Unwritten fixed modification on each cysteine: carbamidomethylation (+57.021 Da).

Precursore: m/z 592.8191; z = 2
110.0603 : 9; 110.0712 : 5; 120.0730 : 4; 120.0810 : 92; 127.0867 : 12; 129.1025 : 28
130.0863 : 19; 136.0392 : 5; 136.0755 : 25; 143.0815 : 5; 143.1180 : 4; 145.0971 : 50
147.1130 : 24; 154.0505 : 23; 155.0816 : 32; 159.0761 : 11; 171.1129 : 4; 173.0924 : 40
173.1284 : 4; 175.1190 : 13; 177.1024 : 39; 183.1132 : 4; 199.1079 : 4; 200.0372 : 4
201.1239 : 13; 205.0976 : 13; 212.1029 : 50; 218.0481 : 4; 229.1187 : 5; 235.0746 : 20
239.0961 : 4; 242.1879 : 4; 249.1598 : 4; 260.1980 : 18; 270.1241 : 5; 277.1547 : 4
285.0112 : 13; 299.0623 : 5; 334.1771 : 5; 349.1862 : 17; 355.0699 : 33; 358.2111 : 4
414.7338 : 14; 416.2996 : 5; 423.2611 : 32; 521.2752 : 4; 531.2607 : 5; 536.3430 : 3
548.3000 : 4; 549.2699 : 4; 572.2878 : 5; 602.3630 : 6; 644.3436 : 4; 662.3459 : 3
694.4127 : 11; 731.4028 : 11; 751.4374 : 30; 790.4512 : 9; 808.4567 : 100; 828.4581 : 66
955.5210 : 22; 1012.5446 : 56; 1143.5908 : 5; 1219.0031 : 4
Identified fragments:
* 147.1130 = y(1) +K
* 260.1980 = y(2) +L
* 423.2611 = y(3) +Y
* 536.3430 = y(4) +I
* 694.4127 = y(6) +TG
* 751.4374 = y(7) +G
* 808.4567 = y(8) +G
* 955.5210 = y(9) +F
* 1012.5446 = y(10) +G
* 173.0924 = b(2) +AT
* 129.1025 = y(1)-H2O
* 130.0863 = y(1)-NH3
* 242.1879 = y(2)-H2O
* 790.4512 = y(8)-H2O
* 548.3000 = y(11)-H2O^2+
* 155.0816 = b(2)-H2O
* 212.1029 = b(3)-H2O
* 145.0971 = a(2)
* 143.1180 = internal-GI-CO
* 159.0761 = internal-TG
* 171.1129 = internal-GI
* 177.1024 = internal-GF-CO
* 205.0976 = internal-GF
* 249.1598 = internal-IY-CO
* 277.1547 = internal-IY
* 334.1771 = internal-GIY
* 120.0810 = imm F
* 136.0755 = imm Y
Interpretation: ATGFGGTGIYLK
Certainty: 99%
Modifications: none
Elemental formula: C55H85N13O16
Calculated monoisotopic mass: 1183.6237 Da
Error: -0.1 ppm
Intensity explained: 68%
Bonds covered: 9 of 11
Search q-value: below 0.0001
Protein: Rhamnogalacturonase A/B/Epimerase-like pectate lyase domain-containing protein (LOC101265794, A0A3Q7F2N3)
Species: Solanum lycopersicum
Order not shown by the fragments: A1-T2, T7-G8

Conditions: Organism: Solanum lycopersicum. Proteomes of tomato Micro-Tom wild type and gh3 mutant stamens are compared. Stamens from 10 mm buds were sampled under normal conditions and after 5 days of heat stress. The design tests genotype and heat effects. Experimental condition: strain: Micro-Tom; material: stamens from 10 mm floral buds. Protease used: trypsin. Note that the instrument was Q Exactive.